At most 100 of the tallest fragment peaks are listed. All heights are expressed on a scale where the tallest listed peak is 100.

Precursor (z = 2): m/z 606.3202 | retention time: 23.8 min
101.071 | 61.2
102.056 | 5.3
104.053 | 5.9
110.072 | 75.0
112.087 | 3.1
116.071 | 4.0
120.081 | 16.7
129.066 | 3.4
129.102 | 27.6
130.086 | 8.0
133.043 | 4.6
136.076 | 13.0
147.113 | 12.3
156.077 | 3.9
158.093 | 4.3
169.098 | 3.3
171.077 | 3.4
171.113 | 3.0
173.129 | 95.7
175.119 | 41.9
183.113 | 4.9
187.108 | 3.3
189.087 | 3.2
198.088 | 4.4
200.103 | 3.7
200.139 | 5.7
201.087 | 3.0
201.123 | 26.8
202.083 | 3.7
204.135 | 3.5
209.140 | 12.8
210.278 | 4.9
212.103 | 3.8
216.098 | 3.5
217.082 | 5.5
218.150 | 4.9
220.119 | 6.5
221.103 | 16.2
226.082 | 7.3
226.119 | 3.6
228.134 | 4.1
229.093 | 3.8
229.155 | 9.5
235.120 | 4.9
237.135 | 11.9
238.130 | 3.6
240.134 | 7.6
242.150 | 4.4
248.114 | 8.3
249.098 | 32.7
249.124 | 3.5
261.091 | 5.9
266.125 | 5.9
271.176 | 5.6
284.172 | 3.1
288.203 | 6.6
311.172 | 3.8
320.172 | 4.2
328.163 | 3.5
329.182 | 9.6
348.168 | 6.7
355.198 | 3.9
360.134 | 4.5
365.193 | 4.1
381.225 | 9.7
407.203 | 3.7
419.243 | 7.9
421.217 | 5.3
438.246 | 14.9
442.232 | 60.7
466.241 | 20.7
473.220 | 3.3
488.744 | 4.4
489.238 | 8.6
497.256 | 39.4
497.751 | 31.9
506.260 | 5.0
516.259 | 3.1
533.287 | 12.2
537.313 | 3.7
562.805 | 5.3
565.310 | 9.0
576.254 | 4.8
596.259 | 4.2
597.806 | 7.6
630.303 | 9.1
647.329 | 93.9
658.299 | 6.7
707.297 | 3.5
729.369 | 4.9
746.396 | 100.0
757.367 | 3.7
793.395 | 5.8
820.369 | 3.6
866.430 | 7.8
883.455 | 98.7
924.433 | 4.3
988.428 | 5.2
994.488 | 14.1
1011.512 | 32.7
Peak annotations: 175.119 [y_1+], 288.203 [y_2+], 419.243 [y_3+], 533.287 [y_4+], 647.329 [y_5+], 746.396 [y_6+], 883.455 [y_7+], 442.232 [y_7++], 1011.512 [y_8+], 506.260 [y_8++], 562.805 [y_9++], 201.123 [b_2+], 329.182 [b_3+], 466.241 [b_4+], 565.310 [b_5+], 793.395 [b_7+], 924.433 [b_8+], 158.093 [y_1-NH3+], 271.176 [y_2-NH3+], 516.259 [y_4-NH3+], 630.303 [y_5-NH3+], 729.369 [y_6-NH3+], 365.193 [y_6-NH3++], 866.430 [y_7-NH3+], 994.488 [y_8-NH3+], 497.751 [y_8-NH3++], 183.113 [b_2-H2O+], 311.172 [b_3-H2O+], 173.129 [a_2+], 438.246 [a_4+], 537.313 [a_5+], 597.806 [precursor-NH3++], 209.140 [int HV-CO], 229.093 [int NN], 237.135 [int HV], 238.130 [int QH-CO], 242.150 [int LQ], 266.125 [int QH], 328.163 [int VNN], 360.134 [int NNM], 473.220 [int NNMI], 101.071 [imm. Q], 104.053 [imm. M], 110.072 [imm. H], 112.087 [imm. R-NH3]
Interpretation: SLQHVNNMIR (99%)
Modifications: none; Molecular formula: C50H86N18O15S; Calculated mass: 1210.6241 Da; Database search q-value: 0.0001; Source protein: Rootletin-like isoform X1 (LOC116290534, A0A6P8HCS5); Termini: one end was not made by the enzyme

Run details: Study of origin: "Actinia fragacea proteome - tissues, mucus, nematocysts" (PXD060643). Source species: Actinia fragacea. Sample conditions: extract: SDT buffer protein extract, trypsin digest. The protease used was trypsin. Spectra were acquired by HCD fragmentation; the instrument was Q Exactive HF.